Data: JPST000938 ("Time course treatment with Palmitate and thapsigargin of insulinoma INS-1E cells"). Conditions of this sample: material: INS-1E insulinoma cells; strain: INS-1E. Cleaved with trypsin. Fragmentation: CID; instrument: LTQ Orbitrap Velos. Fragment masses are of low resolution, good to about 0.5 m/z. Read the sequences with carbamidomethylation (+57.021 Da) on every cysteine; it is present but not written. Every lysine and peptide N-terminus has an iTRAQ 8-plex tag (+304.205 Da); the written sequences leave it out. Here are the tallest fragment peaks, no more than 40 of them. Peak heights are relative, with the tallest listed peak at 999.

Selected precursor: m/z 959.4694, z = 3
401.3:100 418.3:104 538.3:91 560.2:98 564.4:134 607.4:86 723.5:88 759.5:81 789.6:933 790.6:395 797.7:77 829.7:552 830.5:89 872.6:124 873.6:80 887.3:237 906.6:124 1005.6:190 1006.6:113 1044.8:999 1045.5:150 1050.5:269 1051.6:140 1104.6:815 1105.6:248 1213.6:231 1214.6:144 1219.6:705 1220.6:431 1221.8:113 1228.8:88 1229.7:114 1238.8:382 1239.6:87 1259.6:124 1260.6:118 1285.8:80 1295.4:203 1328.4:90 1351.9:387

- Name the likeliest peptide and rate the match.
  YQYFVVDPM(ox)AEYNM(ox)PQYILR
Reliability: firm
Not ruled out: n/a

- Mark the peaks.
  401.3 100 y3
418.3 104 unknown
538.3 91 unknown
560.2 98 unknown
564.4 134 y4
607.4 86 y9^2
723.5 88 unknown
759.5 81 b3
789.6 933 y6
790.6 395 y6 isotope
797.7 77 unknown
829.7 552 y13^2
830.5 89 unknown
872.6 124 unknown
873.6 80 unknown
887.3 237 y14^2
906.6 124 b4
1005.6 190 b5
1006.6 113 b5 isotope
1044.8 999 b14^2
1045.5 150 unknown
1050.5 269 y8
1051.6 140 y8 isotope
1104.6 815 b6
1105.6 248 b6 isotope
1213.6 231 y9
1214.6 144 y9 isotope
1219.6 705 b7
1220.6 431 b7 isotope
1221.8 113 unknown
1228.8 88 unknown
1229.7 114 b17-H2O^2
1238.8 382 b17^2
1239.6 87 unknown
1259.6 124 unknown
1260.6 118 unknown
1285.8 80 unknown
1295.4 203 b18^2
1328.4 90 unknown
1351.9 387 b19^2

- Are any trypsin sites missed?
  There are none.

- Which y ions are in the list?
  y3, y4, y6, y8, y9, y13 and y14.